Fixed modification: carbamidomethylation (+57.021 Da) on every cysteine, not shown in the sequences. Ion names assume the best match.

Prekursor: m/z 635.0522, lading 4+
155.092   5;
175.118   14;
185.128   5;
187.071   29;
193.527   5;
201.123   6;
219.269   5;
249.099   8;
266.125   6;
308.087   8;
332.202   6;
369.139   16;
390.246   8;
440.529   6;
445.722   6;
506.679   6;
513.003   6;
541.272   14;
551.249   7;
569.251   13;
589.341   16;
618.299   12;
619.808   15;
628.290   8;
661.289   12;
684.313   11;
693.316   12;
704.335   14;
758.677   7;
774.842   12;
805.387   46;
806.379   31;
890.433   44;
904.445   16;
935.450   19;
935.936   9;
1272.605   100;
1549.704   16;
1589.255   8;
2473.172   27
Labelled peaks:
- 175.118: y1
- 249.099: b2-NH3
- 266.125: b2
- 390.246: y3
- 445.722: y8^2
- 551.249: b5-H2O
- 569.251: b5
- 589.341: y5
- 684.313: b13-H2O^2
- 693.316: b13^2
- 774.842: b14^2
- 890.433: y8
- 935.450: y17^2
Possible identities: {"HQGVM(ox)VGMGQK(me)DSYVGDEAQSKR": "very weak", "HQGVM(ox)VGMGQKD(me)SYVGDEAQSKR": "very weak"}
Localization is not certain.
Precursor neutral mass: 2536.180 Da

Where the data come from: The analysed material came from Homo sapiens. Experimental condition: material: kidney glomeruli (laser-microdissected, FFPE biopsy); clinical group: primary focal segmental glomerulosclerosis. Proteolytic enzyme: trypsin. The data come from Q Exactive.